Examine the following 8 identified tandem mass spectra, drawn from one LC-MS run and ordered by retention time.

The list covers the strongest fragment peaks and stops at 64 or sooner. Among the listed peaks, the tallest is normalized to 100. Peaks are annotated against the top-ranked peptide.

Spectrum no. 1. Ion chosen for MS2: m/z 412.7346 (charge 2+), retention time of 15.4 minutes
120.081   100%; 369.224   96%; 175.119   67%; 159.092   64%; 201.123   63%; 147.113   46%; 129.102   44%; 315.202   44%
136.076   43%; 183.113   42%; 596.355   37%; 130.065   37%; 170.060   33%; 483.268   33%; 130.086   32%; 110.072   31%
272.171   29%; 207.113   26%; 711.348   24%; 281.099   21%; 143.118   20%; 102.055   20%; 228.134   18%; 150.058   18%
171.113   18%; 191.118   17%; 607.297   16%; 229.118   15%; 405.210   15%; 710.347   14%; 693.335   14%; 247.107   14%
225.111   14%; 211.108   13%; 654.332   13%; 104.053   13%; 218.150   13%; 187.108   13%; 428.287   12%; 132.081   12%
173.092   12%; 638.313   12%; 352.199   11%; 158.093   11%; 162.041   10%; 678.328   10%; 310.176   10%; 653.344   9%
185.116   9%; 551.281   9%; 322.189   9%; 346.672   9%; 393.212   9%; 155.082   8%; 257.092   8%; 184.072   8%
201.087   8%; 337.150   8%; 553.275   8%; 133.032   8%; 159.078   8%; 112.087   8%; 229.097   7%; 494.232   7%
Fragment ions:
y3+	369.224
y1+	175.119
a2+	201.123
y5+	596.355
y4+	483.268
y2+	272.171
a1+	102.055
b2+	229.118
b2-H2O+	211.108
y3-NH3+	352.199
y1-NH3+	158.093
imm(R-NH3)	112.087
Possible identities:
1. EVLNPPR - 99%
Neutral mass: 823.455 Da

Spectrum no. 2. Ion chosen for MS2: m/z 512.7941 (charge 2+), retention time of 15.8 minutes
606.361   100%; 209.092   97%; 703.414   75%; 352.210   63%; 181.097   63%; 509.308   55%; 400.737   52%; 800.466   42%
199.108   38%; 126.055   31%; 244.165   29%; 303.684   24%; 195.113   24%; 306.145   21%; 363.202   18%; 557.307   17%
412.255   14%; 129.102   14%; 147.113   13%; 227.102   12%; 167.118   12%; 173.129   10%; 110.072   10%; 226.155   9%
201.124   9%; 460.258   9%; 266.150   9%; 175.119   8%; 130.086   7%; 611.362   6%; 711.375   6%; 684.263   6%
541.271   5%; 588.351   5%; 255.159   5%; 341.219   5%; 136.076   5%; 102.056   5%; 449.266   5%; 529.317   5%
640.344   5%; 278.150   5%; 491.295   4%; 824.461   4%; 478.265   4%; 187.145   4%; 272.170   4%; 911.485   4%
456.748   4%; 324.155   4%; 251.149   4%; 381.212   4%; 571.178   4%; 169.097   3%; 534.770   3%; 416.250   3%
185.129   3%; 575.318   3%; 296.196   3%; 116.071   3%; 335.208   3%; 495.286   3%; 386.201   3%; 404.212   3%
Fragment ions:
y1-H2O+	129.102
y1+	147.113
a2+	173.129
imm(H)	110.072
b2+	201.124
y1-NH3+	130.086
y6+	711.375
y4+	541.271
imm(E)	102.056
y5+	640.344
y7+	824.461
y8+	911.485
b3-H2O+	296.196
y3-H2O+	386.201
y3+	404.212
Possible identities:
1. LSLAVHEQK - 90%
Neutral mass: 1023.574 Da
Further peaks fit a co-eluting peptide: EPPPPPPAPK (2+, m/z 513.78): b2+ 227.102, y2+ 244.165, b3+ 324.155, y4+ 412.255, y5+ 509.308, y6+ 606.361, y7+ 703.414, y8+ 800.466

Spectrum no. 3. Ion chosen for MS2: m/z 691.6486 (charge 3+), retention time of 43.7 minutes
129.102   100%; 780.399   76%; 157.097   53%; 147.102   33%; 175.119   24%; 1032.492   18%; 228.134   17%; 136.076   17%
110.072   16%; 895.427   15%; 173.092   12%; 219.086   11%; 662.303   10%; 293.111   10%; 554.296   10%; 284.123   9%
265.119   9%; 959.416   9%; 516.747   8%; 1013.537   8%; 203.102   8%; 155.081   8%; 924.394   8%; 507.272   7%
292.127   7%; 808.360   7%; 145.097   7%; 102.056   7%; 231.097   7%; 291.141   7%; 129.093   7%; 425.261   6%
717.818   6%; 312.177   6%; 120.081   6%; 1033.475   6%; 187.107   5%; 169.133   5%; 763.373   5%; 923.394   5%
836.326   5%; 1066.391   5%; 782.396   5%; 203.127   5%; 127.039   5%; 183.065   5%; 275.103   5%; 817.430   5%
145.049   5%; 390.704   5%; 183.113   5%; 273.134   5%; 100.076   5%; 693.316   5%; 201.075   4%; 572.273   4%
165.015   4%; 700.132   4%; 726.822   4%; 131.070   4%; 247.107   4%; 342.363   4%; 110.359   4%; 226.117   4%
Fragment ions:
a2+	129.102
y6+	780.399
b2+	157.097
y1+	175.119
y8+	1032.492
b3+	228.134
imm(Y)	136.076
imm(H)	110.072
y7+	895.427
int(AT)	173.092
y10++	662.303
int(EY)	293.111
y4+	554.296
int(EY-CO)	265.119
y8++	516.747
int(TE-CO)	203.102
int(AT-H2O)	155.081
int(YQ)	292.127
y12++	808.360
int(AT-CO)	145.097
imm(E)	102.056
int(TE)	231.097
y3+	425.261
y11-H2O++	717.818
y2+	312.177
y6-NH3+	763.373
y14++	923.394
int(EY-H2O)	275.103
y6++	390.704
y11++	726.822
Possible identities:
1. GVATEYEYQHDPEELHR - 99%
Neutral mass: 2071.924 Da

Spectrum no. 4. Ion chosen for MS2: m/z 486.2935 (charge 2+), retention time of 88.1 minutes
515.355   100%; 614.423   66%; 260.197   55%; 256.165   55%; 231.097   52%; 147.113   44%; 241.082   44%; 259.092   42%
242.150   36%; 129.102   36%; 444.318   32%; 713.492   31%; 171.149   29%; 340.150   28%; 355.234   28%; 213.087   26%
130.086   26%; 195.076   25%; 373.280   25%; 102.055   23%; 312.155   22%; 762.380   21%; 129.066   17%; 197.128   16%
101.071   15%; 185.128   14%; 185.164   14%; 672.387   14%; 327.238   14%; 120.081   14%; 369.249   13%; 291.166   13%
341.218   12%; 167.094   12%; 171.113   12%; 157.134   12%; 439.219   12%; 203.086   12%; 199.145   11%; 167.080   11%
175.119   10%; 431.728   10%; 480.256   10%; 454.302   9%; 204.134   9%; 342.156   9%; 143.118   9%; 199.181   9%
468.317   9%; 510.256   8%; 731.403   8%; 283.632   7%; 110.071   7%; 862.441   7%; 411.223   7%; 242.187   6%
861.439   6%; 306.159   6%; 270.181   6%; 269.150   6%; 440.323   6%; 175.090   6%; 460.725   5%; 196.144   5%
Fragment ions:
y5+	515.355
y6+	614.423
y2+	260.197
int(AAL)	256.165
a2+	231.097
y1+	147.113
b2-H2O+	241.082
b2+	259.092
int(VAA)	242.150
y1-H2O+	129.102
y4+	444.318
y7+	713.492
int(VV-CO)	171.149
b3-H2O+	340.150
int(VAAL)	355.234
y1-NH3+	130.086
y3+	373.280
a1+	102.055
int(AL)	185.128
int(AALL)	369.249
int(VVAA)	341.218
int(VA)	171.113
int(AL-CO)	157.134
b4-H2O+	439.219
int(VV)	199.145
int(VA-CO)	143.118
b5-H2O+	510.256
y2-H2O+	242.187
int(VVA)	270.181
Possible identities:
1. EEVVAALLK - 99%
Neutral mass: 970.572 Da

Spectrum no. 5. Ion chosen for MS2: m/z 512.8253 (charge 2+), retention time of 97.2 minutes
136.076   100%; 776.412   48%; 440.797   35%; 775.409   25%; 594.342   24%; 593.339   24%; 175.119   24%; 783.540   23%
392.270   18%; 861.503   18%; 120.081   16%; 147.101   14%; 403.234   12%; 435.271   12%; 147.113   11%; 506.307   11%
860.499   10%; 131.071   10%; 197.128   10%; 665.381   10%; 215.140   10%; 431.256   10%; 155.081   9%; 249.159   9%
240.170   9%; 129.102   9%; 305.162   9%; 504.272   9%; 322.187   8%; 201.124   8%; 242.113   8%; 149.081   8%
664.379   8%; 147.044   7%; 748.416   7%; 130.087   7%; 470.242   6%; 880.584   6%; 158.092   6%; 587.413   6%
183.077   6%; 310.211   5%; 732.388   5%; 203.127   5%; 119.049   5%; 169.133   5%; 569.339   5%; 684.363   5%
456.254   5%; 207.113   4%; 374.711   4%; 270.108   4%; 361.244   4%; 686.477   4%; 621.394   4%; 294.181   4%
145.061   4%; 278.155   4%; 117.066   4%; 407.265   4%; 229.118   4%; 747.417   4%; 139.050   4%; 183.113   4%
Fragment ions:
y8++	440.797
y7+	783.540
y7++	392.270
y1+	147.113
y1-H2O+	129.102
b3+	242.113
y1-NH3+	130.087
y8+	880.584
y5+	587.413
y3+	361.244
y6+	686.477
b2+	145.061
a2+	117.066
Possible identities:
1. GSPPVLLTLK - 99%
Neutral mass: 1023.636 Da

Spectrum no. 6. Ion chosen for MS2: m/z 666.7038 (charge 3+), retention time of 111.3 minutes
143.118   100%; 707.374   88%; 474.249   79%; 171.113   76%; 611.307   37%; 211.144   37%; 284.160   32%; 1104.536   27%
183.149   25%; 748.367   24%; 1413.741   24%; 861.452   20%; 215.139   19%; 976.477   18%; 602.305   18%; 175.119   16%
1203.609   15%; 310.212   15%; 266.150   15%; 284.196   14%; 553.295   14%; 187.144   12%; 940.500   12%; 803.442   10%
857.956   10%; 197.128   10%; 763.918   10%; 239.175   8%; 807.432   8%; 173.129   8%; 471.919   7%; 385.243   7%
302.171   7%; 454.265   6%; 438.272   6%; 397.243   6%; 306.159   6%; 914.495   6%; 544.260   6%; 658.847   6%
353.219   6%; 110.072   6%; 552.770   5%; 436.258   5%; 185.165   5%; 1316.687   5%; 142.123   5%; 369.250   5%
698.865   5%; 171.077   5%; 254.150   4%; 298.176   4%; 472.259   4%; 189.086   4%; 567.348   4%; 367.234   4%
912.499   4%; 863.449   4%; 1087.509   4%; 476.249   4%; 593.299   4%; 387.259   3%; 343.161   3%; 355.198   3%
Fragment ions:
a2+	143.118
y12++	707.374
y4+	474.249
b2+	171.113
y5+	611.307
int(LP)	211.144
int(LTS-H2O)	284.160
y9+	1104.536
int(LP-CO)	183.149
y6+	748.367
y12+	1413.741
y7+	861.452
int(LT)	215.139
y8+	976.477
y10++	602.305
y1+	175.119
y10+	1203.609
int(PLV)	310.212
b3+	284.196
int(PLVQD)	553.295
int(LT-CO)	187.144
y15++	857.956
int(LT-H2O)	197.128
y13++	763.918
y14++	807.432
b4+	385.243
int(LTS)	302.171
b5-H2O+	454.265
int(PLVQ)	438.272
y2+	306.159
y16++	914.495
y9-NH3++	544.260
y11++	658.847
imm(H)	110.072
y9++	552.770
y11+	1316.687
y12-NH3++	698.865
int(TS-H2O)	171.077
int(SLP)	298.176
int(TS)	189.086
b6-H2O+	567.348
b4-H2O+	367.234
b17++	912.499
y9-NH3+	1087.509
y10-H2O++	593.299
int(VQD)	343.161
Possible identities:
1. AVLTSLPLVQDLHHPAMR - 99%
Neutral mass: 1997.090 Da

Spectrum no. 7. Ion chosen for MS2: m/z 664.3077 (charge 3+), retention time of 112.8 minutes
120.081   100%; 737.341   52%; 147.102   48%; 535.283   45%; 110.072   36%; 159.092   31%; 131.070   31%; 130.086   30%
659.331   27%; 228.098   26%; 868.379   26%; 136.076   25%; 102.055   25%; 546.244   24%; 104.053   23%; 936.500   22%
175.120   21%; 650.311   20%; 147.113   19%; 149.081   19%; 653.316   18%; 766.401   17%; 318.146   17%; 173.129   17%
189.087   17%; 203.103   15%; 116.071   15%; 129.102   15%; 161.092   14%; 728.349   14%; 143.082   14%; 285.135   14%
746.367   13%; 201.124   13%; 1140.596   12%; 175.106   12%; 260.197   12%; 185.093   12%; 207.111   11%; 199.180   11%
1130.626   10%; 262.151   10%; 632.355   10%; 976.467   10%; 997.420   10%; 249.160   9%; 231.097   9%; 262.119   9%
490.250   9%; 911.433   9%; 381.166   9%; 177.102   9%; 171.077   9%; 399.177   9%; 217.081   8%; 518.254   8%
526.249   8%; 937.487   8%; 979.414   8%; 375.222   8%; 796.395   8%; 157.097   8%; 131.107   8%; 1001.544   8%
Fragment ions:
imm(F)	120.081
y7+	737.341
y5+	535.283
imm(H)	110.072
b5+	659.331
y8+	868.379
imm(E)	102.055
b4+	546.244
imm(M)	104.053
y1+	175.120
y6+	650.311
int(IS-CO)	173.129
int(TE-CO)	203.103
b6-H2O+	728.349
b2+	285.135
b6+	746.367
int(IS)	201.124
y2+	262.151
b8-H2O+	976.467
y9+	997.420
int(TE)	231.097
int(FN)	262.119
b3-H2O+	381.166
b3+	399.177
y5-NH3+	518.254
y9-H2O+	979.414
Possible identities:
1. HFNFISFTEMSDSSVSR - 99%
Neutral mass: 1989.901 Da

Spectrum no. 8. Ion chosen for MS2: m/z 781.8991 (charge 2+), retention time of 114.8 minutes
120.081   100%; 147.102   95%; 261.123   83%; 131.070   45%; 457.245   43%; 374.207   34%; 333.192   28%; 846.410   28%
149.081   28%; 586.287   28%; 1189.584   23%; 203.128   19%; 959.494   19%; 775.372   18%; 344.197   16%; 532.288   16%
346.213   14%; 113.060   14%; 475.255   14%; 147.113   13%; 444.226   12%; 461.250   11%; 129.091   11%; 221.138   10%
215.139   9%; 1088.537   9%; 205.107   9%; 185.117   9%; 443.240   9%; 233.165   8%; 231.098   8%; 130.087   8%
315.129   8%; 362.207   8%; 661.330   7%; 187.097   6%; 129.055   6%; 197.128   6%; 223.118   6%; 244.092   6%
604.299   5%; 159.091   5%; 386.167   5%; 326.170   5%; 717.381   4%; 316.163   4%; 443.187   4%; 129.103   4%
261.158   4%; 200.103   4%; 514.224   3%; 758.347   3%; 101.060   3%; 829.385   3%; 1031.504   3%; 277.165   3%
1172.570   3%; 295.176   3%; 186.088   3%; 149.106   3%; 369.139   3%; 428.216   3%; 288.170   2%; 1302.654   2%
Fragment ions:
imm(F)	120.081
b2+	261.123
b4-H2O+	457.245
b3+	374.207
y2+	333.192
y7+	846.410
b5-H2O+	586.287
y10+	1189.584
y8+	959.494
y6+	775.372
int(FIT-H2O)	344.197
y4+	532.288
a3+	346.213
b4+	475.255
y1+	147.113
y3-NH3+	444.226
y3+	461.250
int(IT)	215.139
y9+	1088.537
y3-H2O+	443.240
int(FI-CO)	233.165
int(TE)	231.098
y1-NH3+	130.087
int(ANE)	315.129
int(FIT)	362.207
y5+	661.330
int(IT-H2O)	197.128
int(NE)	244.092
b5+	604.299
imm(W)	159.091
int(ANEA)	386.167
b6+	717.381
y2-NH3+	316.163
int(NEAQ)	443.187
y1-H2O+	129.103
int(FI)	261.158
int(AQ)	200.103
y6-NH3+	758.347
y7-NH3+	829.385
b9+	1031.504
int(AN)	186.088
int(EIAN)	428.216
Possible identities:
1. (ac)-AFITEIANEAQWK - 99%
Neutral mass: 1561.784 Da

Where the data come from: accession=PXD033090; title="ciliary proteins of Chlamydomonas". In terms of species, the sample is from Chlamydomonas reinhardtii. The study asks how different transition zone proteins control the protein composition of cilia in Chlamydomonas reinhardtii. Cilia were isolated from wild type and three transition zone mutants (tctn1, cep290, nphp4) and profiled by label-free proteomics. Cilia isolated by pH shock deciliation and sucrose gradient; RIPA lysis, acetone precipitation, reduction/alkylation, trypsin digestion in SDC; nano-LC C18 (EASY-nLC1200) on Q Exactive HF-X, DDA top 20 HCD; label-free quantification. Conditions of this sample: strain: 21gr (CC-1690, mt+); genotype: wild type; material: cilia. Proteins were proteolysed with trypsin. Frag. method: HCD.